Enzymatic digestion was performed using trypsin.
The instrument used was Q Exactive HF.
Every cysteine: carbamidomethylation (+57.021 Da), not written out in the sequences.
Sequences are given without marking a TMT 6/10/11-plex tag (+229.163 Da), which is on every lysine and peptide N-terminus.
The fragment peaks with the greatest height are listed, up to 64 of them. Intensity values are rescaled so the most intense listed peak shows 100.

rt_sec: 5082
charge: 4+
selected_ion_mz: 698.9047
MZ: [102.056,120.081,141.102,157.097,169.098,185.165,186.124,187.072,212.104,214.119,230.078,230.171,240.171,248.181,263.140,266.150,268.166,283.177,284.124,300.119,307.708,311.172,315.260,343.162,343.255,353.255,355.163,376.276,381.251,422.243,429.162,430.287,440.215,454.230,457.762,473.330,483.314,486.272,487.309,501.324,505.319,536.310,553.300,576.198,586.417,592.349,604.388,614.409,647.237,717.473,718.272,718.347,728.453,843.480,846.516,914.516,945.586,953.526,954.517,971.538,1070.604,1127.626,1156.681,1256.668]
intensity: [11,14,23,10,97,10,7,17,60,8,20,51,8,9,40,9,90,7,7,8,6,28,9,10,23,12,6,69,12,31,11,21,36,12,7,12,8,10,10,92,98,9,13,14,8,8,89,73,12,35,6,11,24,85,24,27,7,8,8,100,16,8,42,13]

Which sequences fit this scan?
ISAINDAGVGEPAVIPNVEIVEK 99%

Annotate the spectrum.
971.538 = b8, 505.319 = y2, 169.098 = internal-PA, 501.324 = b3, 268.166 = internal-PAV, 604.388 = y3, 843.480 = b6, 614.409 = b4, 376.276 = y1, 212.104 = internal-PN, 230.171 = whole tag, 1156.681 = y8, 440.215 = internal-PNVE, 717.473 = y4, 311.172 = internal-PNV, 914.516 = b7, 846.516 = y5, 728.453 = b5, 343.255 = b1, 141.102 = internal-PA-CO, 430.287 = b2, 230.078 = internal-ND, 187.072 = internal-DA, 1070.604 = b9, 553.300 = internal-PNVEI, 1256.668 = b11, 381.251 = internal-PAVI, 473.330 = a3, 102.056 = E immonium, 487.309 = y2-H2O, 343.162 = internal-IND, 157.097 = internal-GV, 315.260 = a1, 214.119 = internal-NV, 483.314 = b3-H2O, 1127.626 = b10, 954.517 = b8-NH3, 592.349 = internal-PAVIPN, 586.417 = a4, 953.526 = b8-H2O, 186.124 = internal-NV-CO, 945.586 = y6, 284.124 = internal-GEP, 355.163 = internal-GEPA

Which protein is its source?
Titin (Ttn, A2ASS6), residues 22537 to 22559.